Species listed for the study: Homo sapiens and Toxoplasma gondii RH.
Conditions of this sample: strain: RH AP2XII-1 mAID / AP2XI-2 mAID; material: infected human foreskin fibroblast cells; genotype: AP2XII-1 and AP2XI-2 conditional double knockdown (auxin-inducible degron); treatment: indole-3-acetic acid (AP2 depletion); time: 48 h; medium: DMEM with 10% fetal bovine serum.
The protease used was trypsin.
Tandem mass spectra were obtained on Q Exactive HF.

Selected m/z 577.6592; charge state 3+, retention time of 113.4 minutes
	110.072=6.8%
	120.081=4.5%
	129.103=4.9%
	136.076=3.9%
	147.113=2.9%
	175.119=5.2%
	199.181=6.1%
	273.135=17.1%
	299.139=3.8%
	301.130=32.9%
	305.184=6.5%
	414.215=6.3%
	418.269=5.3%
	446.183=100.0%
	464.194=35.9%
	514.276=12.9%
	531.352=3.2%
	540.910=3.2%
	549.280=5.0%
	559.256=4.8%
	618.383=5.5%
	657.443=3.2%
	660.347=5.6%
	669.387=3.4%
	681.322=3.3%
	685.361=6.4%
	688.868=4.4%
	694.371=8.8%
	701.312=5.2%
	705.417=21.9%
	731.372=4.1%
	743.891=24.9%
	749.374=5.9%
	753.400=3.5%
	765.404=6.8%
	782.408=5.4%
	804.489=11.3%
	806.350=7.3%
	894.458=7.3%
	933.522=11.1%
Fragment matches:
y1-H2O 129.103
y1 147.113
a2 199.181
y3 305.184
y4 418.269
y5 531.352
y6 618.383
y12 2+ 660.347
b6 669.387
y13 2+ 688.868
y7 705.417
y14-H2O 2+ 743.891
y8 804.489
y9 933.522
Hits: {"ILQGKEEEVSSLLTGK": "99%"}
Modifications: none; Precursor mass error: +5.5 ppm; Matched intensity: 27%; Protein's organism: Toxoplasma gondii; Observed mass: 1729.956 Da; Stretches of unproven order: I1-Q3, K5-E6, T14-G15